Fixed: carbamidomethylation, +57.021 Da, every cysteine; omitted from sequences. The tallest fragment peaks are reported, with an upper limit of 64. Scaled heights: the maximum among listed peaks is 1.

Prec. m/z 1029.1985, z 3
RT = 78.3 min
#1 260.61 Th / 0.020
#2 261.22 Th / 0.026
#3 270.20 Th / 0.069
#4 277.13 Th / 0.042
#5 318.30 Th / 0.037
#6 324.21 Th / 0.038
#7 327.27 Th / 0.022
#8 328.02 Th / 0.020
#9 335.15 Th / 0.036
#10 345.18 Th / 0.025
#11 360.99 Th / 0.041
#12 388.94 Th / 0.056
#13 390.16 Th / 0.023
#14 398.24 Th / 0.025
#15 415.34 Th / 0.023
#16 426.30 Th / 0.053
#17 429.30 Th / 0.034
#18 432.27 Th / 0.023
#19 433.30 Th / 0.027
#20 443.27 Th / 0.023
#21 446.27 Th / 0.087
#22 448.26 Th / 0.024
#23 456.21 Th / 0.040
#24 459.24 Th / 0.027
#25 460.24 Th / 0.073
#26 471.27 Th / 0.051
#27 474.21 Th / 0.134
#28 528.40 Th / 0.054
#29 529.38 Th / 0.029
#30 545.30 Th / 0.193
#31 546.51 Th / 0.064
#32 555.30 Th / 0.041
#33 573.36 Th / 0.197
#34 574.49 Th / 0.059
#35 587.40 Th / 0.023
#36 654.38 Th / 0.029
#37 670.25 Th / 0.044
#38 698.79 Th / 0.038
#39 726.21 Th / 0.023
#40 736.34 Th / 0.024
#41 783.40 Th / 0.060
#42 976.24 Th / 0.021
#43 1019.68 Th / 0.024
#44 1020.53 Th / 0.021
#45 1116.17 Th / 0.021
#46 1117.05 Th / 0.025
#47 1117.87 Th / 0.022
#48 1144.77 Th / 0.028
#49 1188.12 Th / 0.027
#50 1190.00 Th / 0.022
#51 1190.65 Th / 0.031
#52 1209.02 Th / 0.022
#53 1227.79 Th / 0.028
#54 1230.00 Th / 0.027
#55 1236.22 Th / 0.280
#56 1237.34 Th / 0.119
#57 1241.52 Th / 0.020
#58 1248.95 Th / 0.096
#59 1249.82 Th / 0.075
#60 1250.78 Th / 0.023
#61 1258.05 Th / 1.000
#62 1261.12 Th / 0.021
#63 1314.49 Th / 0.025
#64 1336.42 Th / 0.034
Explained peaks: 270.20 is b3+; 446.27 is a5+; 456.21 is b5-H2O+; 459.24 is y5+; 474.21 is b5+; 545.30 is a6+; 555.30 is b6-H2O+; 573.36 is b6+; 574.49 is b6+ iso1; 587.40 is y6+; 670.25 is b7+; 1019.68 is y10+; 1144.77 is y21++; 1248.95 is y24-NH3++
Matches:
  GVLFGVPGAFTPGCSK(carb)THLPGFVEQAGALK 0.35
  none of these 0.65

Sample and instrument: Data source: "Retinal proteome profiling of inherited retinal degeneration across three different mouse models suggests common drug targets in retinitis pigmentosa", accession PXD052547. Species: Mus musculus. The study profiles the retinal proteome of three inherited retinal degeneration mouse models (rd10, RhoP23H/WT and Rpe65 knockout) against age- and sex-matched wild-type mice to find shared disease pathways and drug targets in retinitis pigmentosa. Cohorts were raised at two institutions and measured in three facilities with data-dependent or data-independent acquisition. The runs here are P23H heterozygous retinas from one data-dependent acquisition cohort. Sample conditions: material: retina; genotype: RhoP23H/WT heterozygous; health: retinitis pigmentosa model (autosomal dominant). Cleaved with trypsin. Mass spectrometer: Orbitrap Fusion Lumos. Fragmentation method: HCD. The fragment scans are low resolution (about ±0.5 m/z).